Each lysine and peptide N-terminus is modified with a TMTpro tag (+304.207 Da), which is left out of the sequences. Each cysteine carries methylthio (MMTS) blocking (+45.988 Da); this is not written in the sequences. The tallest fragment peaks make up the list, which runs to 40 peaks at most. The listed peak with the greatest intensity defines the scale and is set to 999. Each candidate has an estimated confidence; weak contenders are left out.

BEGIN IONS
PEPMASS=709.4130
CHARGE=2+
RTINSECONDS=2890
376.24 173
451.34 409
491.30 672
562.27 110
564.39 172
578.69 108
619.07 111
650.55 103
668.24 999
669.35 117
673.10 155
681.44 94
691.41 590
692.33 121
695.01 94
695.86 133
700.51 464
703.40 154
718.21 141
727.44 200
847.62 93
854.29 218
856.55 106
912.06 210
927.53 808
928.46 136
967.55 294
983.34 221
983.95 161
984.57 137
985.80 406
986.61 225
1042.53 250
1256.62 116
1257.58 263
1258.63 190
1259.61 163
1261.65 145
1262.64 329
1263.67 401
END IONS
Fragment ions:
ion	m/z
y1 +K	451.34
y2 +I	564.39
y3 +Y	727.44
y4 +E	856.55
y5 +A	927.53
y6 +N(deam)	1042.53
b1 +A	376.24
b2 +N(deam)	491.30
b3 +A	562.27
b4 +E	691.41
b5 +Y	854.29
b6 +I	967.55
p-18^2+	700.51
b4 M+1	692.33
y5 M+1	928.46
Shortlist: {"AN(deam)AEYIK": "99%"}
Theoretical neutral mass: 1416.8110 Da | Mass error: +0.3 ppm | Explained intensity: 47% | Neutral mass: 1416.811 Da

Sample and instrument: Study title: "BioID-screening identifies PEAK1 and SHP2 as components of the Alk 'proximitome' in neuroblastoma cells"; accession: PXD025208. The sample was taken from Homo sapiens. Conditions of this sample: strain: neuroblastoma cell line expressing inducible ALK-BirA*; material: cells; extract: streptavidin pull-down of biotinylated proteins. Proteolysis was carried out with trypsin. MS2 spectra: CID, acquired on Orbitrap Fusion Lumos. Fragments were measured at unit resolution, so match them within 0.5 m/z.